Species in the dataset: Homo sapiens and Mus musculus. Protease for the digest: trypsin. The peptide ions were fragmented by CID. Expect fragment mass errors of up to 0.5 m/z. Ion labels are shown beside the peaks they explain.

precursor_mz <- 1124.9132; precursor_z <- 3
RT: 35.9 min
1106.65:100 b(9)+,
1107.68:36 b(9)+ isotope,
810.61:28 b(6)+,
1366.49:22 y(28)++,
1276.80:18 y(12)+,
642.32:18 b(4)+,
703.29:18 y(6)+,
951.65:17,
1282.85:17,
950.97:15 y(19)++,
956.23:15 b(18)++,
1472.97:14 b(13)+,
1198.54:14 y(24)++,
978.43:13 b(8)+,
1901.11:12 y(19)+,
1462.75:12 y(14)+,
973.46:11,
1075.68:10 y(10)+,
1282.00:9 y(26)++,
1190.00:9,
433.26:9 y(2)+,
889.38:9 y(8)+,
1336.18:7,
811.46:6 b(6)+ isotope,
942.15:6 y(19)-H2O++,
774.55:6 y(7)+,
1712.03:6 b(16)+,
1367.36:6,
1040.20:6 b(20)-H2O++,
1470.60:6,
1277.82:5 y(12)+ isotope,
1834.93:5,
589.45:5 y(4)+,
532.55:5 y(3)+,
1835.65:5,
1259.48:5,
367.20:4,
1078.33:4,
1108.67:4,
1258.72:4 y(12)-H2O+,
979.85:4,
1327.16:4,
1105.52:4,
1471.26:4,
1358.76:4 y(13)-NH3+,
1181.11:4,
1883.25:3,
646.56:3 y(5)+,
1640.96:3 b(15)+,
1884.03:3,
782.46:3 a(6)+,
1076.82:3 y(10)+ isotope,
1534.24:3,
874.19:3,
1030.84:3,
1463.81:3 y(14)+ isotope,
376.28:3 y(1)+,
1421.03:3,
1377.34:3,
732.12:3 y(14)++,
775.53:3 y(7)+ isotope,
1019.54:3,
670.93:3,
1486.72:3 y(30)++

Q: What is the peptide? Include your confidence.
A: [TMT6plex]-GNLQPAPAQPPGDPAAQASVSNGEDAGGGVGK[TMT6plex], 99%

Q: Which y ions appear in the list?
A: y1, y2, y3, y4, y5, y6, y7, y8, y10, y12, y14, y19, y24, y26, y28 and y30.

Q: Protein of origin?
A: Ubiquitin domain-containing protein UBFD1 (Ubfd1, Q78JW9, Mus musculus), residues 111 to 142.

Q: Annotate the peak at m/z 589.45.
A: The identity of the m/z 589.45 peak is y(4)+: the last 4 residues (GVGK), charge 1+.

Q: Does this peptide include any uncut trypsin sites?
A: Missed cleavages: none.